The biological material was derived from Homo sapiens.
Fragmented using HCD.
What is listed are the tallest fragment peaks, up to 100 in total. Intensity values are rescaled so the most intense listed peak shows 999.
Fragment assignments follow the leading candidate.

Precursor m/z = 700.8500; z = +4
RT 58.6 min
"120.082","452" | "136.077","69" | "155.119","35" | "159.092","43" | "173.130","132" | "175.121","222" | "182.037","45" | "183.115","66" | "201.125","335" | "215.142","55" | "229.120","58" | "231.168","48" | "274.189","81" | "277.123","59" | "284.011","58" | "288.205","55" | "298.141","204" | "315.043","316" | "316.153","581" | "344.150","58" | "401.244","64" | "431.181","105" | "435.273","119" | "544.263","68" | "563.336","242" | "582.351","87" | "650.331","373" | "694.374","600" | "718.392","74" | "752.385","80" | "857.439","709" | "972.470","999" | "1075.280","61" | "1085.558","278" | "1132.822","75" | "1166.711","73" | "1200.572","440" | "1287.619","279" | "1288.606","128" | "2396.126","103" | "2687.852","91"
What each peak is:
175.12 y1
288.21 y2
435.27 y3
563.34 y4
694.37 y5
857.44 y6
972.47 y7
1085.56 y8
1200.57 y9
1287.62 y10
173.13 internal LS-CO
183.12 internal LS-H2O
201.13 internal LS
229.12 internal VE
298.14 internal LSD-H2O
316.15 internal LSD
344.15 internal DLD
431.18 internal SDLD
120.08 imm. F
136.08 imm. Y
Putative peptide: (ac)-KEELEEMLVEKLSDLDYMQFIR [0.90]
Formula: C124H198N28O41S2 | Calculated mass: 2799.3711 Da | Mass error: -0.1 ppm | Protein match: Small ribosomal subunit protein uS9m (MRPS9, P82933) | Position in protein: 202-223 | Measured neutral mass: 2799.371 Da | Order not fixed by the main ion series: K1-L12